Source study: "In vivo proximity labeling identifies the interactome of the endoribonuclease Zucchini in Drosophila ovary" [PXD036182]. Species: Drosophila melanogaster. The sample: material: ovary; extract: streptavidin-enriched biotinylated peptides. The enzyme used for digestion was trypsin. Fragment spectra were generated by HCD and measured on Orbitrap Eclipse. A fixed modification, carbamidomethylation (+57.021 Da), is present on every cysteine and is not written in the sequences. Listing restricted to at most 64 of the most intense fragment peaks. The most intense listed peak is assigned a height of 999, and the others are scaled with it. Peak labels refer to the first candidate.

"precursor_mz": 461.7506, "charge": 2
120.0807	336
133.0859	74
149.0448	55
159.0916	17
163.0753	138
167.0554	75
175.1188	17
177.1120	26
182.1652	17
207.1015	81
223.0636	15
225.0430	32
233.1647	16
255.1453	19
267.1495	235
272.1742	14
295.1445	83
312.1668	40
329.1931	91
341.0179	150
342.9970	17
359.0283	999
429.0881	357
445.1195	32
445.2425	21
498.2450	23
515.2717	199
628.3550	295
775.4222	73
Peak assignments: {"175.12": "y1 +R", "272.17": "y2 +P", "329.19": "y3 +G", "515.27": "y4 +W", "628.36": "y5 +L", "775.42": "y6 +F", "295.14": "b2 +FF", "255.15": "y2-NH3", "312.17": "y3-NH3", "498.25": "y4-NH3", "267.15": "a2", "120.08": "Imm-F", "159.09": "Imm-W"}
Top candidate: FFLWGPR (confident, 99%)
Modified residues: none; Intensity explained: 41%; Bonds covered: 6 of 6; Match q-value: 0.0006; From protein: MAGE superfamily member protein (MAGE, Q9ND98); Protein's organism: Drosophila melanogaster; Residues whose order the peaks leave open: none